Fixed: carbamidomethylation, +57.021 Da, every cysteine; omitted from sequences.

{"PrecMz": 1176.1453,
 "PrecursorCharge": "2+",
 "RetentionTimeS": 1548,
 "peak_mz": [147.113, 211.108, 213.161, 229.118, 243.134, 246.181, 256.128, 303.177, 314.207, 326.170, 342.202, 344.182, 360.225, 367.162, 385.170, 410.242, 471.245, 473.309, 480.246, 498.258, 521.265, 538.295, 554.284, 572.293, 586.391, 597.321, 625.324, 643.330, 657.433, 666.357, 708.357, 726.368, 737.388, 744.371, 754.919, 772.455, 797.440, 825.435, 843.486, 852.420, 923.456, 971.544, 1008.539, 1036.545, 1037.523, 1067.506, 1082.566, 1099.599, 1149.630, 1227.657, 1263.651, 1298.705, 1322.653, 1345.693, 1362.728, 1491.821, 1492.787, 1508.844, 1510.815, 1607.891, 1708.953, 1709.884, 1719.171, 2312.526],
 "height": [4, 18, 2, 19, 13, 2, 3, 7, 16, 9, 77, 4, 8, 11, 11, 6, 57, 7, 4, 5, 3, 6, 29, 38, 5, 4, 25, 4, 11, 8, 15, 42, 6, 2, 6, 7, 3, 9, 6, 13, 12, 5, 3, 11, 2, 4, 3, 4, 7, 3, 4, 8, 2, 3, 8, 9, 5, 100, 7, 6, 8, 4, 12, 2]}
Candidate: [+42.0106]-SVIETATVPLAQQQADALLNVK
ID confidence: very high, 99%
Precursor error: +0.7 ppm; Matched intensity: 78%; Cleavages seen: 19 of 21; Observed mass: 2350.276 Da; Order not shown by the fragments: S1-V2, P9-L10
Assigned peaks: y1 (147.113) | b2-H2O (211.108) | int(VI) (213.161) | b2 (229.118) | int(IE) (243.134) | y2 (246.181) | a3 (314.207) | int(IET-H2O) (326.170) | b3 (342.202) | int(IET) (344.182) | y3 (360.225) | int(PLAQ) (410.242) | b4 (471.245) | y4 (473.309) | int(PLAQQ) (538.295) | b5-H2O (554.284) | b5 (572.293) | y5 (586.391) | b6-H2O (625.324) | b6 (643.330) | y6 (657.433) | int(PLAQQQ) (666.357) | b7-H2O (726.368) | b7 (744.371) | y14++ (754.919) | y7 (772.455) | b8-H2O (825.435) | y8 (843.486) | y9 (971.544) | y10-NH3 (1082.566) | y10 (1099.599) | y11 (1227.657) | y12 (1298.705) | b13-H2O (1362.728) | y14-NH3 (1491.821) | y14 (1508.844) | y15 (1607.891) | y16 (1708.953)

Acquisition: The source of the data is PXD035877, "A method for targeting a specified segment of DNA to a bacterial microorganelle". The sample material stems from Escherichia coli. The study repurposes the Citrobacter freundii propanediol utilisation (Pdu) microcompartment, expressed in Escherichia coli, to package a specified DNA segment via an engineered LacI repressor targeted into the shell lumen. Twin-Strep-tagged microcompartments were affinity-purified, separated by SDS-PAGE, and selected gel bands were analysed by mass spectrometry to identify shell proteins and the PduD(1-18)-LacI-EGFP fusion. The sample: strain: JW0336 (Keio collection, lacI deletion); material: affinity-purified Pdu microcompartments; treatment: L-arabinose induction; dose: 0.4% L-arabinose; time: 1 h induction; medium: M9 minimal medium with 0.2% glucose; extract: SDS-PAGE gel band tryptic digest; method: nanoLC C18, solariX XR FT-ICR, HCD MS/MS. For digestion, trypsin was used. Peptide fragmentation: HCD.